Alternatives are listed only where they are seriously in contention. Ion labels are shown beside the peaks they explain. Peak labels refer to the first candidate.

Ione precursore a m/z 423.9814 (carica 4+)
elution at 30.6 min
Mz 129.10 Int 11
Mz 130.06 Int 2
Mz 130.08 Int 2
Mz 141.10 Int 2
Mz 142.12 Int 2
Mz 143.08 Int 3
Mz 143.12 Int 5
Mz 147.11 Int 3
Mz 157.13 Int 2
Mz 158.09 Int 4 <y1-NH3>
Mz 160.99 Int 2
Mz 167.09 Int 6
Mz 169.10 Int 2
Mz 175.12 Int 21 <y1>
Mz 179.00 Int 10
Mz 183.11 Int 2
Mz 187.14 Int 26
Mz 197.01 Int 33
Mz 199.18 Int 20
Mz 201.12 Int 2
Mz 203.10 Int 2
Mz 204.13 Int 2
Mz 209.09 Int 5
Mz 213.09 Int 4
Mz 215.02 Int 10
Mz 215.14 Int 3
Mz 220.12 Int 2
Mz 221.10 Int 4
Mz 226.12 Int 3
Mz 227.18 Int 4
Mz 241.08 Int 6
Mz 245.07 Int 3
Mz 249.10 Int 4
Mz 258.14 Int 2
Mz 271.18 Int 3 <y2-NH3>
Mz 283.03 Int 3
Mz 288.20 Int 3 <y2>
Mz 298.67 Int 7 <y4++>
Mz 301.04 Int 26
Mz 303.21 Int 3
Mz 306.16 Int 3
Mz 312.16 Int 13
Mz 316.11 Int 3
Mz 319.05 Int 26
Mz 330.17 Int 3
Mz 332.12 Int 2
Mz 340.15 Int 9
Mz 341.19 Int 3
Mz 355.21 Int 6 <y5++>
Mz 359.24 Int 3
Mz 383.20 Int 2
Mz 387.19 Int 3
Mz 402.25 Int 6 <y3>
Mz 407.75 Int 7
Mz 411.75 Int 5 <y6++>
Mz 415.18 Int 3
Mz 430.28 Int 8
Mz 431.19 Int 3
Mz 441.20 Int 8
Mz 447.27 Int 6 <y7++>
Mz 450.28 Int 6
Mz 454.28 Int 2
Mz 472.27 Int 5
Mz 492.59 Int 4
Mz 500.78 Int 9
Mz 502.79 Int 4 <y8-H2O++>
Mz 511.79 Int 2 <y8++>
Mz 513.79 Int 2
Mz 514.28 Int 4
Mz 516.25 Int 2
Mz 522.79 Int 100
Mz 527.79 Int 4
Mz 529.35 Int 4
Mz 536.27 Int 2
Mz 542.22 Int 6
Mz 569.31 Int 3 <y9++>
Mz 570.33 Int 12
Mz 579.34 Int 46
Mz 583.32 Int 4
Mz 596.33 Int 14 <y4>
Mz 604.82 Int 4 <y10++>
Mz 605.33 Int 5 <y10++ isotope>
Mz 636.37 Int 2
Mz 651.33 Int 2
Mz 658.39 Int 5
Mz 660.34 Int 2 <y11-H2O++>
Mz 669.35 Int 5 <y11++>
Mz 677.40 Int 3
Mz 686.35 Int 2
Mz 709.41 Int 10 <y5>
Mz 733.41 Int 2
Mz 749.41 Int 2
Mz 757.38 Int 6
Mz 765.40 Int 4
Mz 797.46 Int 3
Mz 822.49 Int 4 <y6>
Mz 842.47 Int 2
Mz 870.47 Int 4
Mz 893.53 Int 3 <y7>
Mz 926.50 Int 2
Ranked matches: {"LNKEADEALLH[Carbamidomethyl]NLR": "90%"}
Modifications: carbamidomethylation on H11
Molecular formula: C72H121N23O24
Monoisotopic mass: 1691.8955 Da
Precursor error: +0.6 ppm
Share of listed intensity explained: 17%
Bonds covered: 11 of 13
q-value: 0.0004
Source protein: Filensin (BFSP1, Q12934)
Observed mass: 1691.896 Da
Order not shown by the fragments: L1-K3

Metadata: In terms of species, the sample is from Homo sapiens. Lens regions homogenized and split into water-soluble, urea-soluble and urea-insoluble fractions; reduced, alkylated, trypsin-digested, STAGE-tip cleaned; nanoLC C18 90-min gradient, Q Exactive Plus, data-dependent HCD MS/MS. Recorded for this sample: material: lens fiber cells; extract: urea-insoluble fraction. The peptides come from proteins digested with trypsin. Fragmentation | HCD.